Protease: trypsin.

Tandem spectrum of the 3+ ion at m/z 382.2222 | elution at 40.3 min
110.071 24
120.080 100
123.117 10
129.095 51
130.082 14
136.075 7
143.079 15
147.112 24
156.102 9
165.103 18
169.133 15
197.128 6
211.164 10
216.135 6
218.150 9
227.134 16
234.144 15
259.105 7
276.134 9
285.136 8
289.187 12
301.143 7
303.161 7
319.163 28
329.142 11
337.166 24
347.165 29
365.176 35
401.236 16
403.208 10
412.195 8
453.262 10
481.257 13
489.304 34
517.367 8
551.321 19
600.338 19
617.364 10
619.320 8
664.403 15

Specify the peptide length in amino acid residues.
Length: 10 residues.

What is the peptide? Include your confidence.
  PVFHIGFISK | 98%

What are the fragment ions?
[(120.08, "F immonium"), (110.07, "H immonium"), (147.11, "y1+"), (551.32, "y5+"), (401.24, "y7++"), (234.14, "y2+"), (169.13, "a2+"), (664.40, "y6+"), (481.26, "b4+"), (453.26, "a4+"), (216.14, "y2-H2O+"), (197.13, "b2+")]

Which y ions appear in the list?
y1, y2, y5, y6 and y7.